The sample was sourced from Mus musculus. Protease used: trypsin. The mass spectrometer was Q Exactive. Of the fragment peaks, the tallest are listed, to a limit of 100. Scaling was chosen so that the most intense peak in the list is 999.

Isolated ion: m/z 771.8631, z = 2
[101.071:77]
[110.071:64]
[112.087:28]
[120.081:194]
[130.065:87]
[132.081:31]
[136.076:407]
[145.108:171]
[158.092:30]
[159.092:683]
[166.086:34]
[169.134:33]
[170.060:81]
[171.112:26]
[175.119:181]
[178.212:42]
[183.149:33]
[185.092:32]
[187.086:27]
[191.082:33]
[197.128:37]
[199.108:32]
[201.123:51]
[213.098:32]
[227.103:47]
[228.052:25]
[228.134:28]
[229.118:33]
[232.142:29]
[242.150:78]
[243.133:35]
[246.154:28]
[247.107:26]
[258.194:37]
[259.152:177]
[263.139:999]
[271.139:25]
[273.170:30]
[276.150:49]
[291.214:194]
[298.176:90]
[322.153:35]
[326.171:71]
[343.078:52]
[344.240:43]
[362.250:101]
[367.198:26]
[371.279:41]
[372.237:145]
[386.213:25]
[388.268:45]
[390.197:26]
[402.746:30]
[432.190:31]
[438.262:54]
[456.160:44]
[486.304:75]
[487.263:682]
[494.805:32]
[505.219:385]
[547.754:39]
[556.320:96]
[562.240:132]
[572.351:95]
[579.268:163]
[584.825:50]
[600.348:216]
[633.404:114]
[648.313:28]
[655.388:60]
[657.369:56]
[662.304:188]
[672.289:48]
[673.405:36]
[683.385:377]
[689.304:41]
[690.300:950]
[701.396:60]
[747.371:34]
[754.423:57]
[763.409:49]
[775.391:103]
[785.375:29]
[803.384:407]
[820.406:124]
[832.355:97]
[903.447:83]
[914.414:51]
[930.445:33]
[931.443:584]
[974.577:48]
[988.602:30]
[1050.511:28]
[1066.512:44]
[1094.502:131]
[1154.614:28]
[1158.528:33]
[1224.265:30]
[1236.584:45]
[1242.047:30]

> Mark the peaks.
263.14 (y_2), 690.30 (b_6), 159.09 (immonium W), 931.44 (b_8), 136.08 (immonium Y), 803.38 (b_7), 505.22 (b_4), 120.08 (immonium F), 662.30 (a_6), 145.11 (cleaved tag), 562.24 (b_5), 1094.50 (b_9), 775.39 (a_7), 903.45 (a_8), 242.15 (internal-QL), 101.07 (immonium Q), 914.41 (b_8-NH3), 276.15 (b_1), 672.29 (b_6-H2O), 1066.51 (a_9), 166.09 (y_1), 785.38 (b_7-H2O), 390.20 (b_3)

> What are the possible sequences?
(+144.10)-MGGDGQLQYWPF 99%

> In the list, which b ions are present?
b1, b3, b4, b5, b6, b7, b8 and b9.

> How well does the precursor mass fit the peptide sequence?
From the calculated m/z, 771.8620, an error of +1.4 ppm follows.

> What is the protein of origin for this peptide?
Gag-Pol polyprotein (gag-pro-pol, G4V4Z1), residues 217 to 228; number of other genes with the same peptide: 2.

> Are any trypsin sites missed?
Missed sites: 0.